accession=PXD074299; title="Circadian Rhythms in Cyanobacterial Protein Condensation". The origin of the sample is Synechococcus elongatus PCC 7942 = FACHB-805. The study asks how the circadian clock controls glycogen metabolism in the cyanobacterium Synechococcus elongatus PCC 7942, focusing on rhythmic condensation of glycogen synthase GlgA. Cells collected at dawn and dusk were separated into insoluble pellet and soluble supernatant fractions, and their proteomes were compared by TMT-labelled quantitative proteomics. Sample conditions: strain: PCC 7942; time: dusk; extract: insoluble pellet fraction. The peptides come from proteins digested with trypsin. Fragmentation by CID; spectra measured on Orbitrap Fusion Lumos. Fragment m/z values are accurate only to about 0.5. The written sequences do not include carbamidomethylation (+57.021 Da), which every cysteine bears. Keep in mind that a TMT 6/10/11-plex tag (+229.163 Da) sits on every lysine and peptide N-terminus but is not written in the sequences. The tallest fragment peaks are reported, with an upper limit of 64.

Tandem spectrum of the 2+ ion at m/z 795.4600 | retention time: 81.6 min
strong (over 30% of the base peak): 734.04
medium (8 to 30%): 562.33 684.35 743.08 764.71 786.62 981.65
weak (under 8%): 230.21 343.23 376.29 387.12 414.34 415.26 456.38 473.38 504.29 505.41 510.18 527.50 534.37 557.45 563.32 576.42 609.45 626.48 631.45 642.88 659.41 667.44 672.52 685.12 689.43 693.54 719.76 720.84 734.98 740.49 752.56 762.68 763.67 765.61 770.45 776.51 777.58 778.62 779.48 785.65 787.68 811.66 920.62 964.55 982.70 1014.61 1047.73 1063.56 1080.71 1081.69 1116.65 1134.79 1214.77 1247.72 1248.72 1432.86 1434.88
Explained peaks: 343.23: b1 | 414.34: b2 | 510.18: y5 | 626.48: b4 | 740.49: b5 | 786.62: parent-H2O²⁺ | 981.65: b8 | 982.70: b8 M+1 | 1080.71: b9 | 1081.69: b9 M+1 | 1247.72: y13 | 1248.72: y13 M+1
Top hit: IALVNAGIVGM[Oxidation]TVS
Confidence: probable, 90%
Modified residues: oxidation on M11
Elemental formula: C67[13C]4H125N16[15N]O21S
Calculated mass: 1588.9061 Da
Mass error: -0.4 ppm
Backbone bonds with an ion: 6 of 13
Protein's organism: Synechococcus elongatus
Neutral mass: 1588.905 Da
Specificity: one end was not made by the enzyme
Stretches of unproven order: L3-V4, A6-I8, G10-S14